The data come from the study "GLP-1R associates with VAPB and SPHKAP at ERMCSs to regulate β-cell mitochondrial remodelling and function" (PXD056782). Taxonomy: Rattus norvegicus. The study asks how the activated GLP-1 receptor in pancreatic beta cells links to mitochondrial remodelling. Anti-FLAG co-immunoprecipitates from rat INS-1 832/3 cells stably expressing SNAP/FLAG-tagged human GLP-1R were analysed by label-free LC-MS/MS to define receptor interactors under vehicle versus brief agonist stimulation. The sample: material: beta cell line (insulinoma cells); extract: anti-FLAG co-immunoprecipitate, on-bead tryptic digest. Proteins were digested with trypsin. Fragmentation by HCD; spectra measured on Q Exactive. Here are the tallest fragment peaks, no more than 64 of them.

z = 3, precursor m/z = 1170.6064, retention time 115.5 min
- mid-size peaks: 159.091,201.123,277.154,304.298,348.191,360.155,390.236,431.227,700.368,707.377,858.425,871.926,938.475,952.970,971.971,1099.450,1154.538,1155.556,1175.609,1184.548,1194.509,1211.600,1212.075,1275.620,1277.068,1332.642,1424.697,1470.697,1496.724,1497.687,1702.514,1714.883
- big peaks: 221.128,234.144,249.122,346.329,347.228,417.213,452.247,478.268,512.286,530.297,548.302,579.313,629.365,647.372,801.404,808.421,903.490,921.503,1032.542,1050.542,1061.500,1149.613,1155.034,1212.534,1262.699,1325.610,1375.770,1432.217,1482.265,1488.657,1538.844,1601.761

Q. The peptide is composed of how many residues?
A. 33 residues.

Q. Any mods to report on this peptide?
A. Nope.

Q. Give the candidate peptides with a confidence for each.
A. TFVSLVPTSAHTGDGMGSLIYLLVELTQTMLSK
Chance of being right: 90%

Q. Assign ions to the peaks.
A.
  201.123 internal-SL
  221.128 a(2)
  234.144 y(2)
  249.122 b(2)
  277.154 internal-IY
  347.228 y(3)
  348.191 b(3)
  390.236 internal-LIY
  417.213 b(4)-H2O
  452.247 y(8)-H2O++
  478.268 y(4)
  530.297 b(5)-H2O
  548.302 b(5)
  579.313 y(5)
  629.365 b(6)-H2O
  647.372 b(6)
  707.377 y(6)
  808.421 y(7)
  903.490 y(8)-H2O
  921.503 y(8)
  1032.542 y(9)-H2O
  1050.542 y(9)
  1149.613 y(10)
  1262.699 y(11)
  1375.770 y(12)
  1432.217 y(27)++
  1470.697 b(15)
  1538.844 y(13)
  1601.761 b(16)

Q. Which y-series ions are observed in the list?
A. y2, y3, y4, y5, y6, y7, y8, y9, y10, y11, y12, y13 and y27.

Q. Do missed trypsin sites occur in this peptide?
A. None were missed.

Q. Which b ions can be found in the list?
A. b2, b3, b5, b6, b15 and b16.

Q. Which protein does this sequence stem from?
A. Eukaryotic translation initiation factor 5B (Eif5b, B2GUV7), residues 812 to 844; the same sequence is also encoded elsewhere (other genes: 2).